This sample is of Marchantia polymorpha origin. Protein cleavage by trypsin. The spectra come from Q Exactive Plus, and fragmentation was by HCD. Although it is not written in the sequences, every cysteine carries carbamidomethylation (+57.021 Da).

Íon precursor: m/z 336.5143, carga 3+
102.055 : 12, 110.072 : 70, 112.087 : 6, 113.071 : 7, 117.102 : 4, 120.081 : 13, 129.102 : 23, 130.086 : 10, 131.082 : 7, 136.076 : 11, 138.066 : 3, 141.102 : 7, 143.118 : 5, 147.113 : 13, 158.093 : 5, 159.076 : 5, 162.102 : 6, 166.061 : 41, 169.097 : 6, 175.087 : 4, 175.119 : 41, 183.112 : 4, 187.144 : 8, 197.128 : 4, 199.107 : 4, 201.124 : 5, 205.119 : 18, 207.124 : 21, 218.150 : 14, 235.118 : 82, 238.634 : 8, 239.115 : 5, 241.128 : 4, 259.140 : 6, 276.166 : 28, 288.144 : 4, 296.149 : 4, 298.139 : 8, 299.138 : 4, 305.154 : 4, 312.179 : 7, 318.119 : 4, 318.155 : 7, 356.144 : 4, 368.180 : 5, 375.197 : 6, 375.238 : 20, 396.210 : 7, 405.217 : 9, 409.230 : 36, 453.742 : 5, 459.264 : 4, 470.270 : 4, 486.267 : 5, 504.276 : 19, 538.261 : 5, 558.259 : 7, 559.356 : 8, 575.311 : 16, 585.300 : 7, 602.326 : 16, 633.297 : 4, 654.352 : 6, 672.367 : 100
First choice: TPHPAEVTR, near certain, 99%
Calculated mass: 1006.5196 Da
Intensity explained: 60%
Bonds covered: 8 of 8
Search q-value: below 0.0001
Protein match: Uncharacterized protein (MARPO_0012s0185, A0A2R6XJG1)
Organism: Marchantia polymorpha
Measured neutral mass: 1006.521 Da
Residues the ladder does not order: none
Assigned peaks:
y_1: 175.119
y_2: 276.166
y_3: 375.238
y_4: 504.276
y_5: 575.311
y_6: 672.367
y_7 2+: 405.217
y_8 2+: 453.742
b_2: 199.107
b_6: 633.297
y_1-NH3: 158.093
y_2-NH3: 259.140
y_4-H2O: 486.267
y_6-H2O: 654.352
y_7-H2O 2+: 396.210
b_3-H2O: 318.155
internal PA-CO: 141.102
internal PA: 169.097
internal VT-H2O: 183.112
internal VT: 201.124
internal PH-CO: 207.124
internal PH: 235.118
internal PAE: 298.139
immonium E: 102.055
immonium H: 110.072
immonium R-NH3: 112.087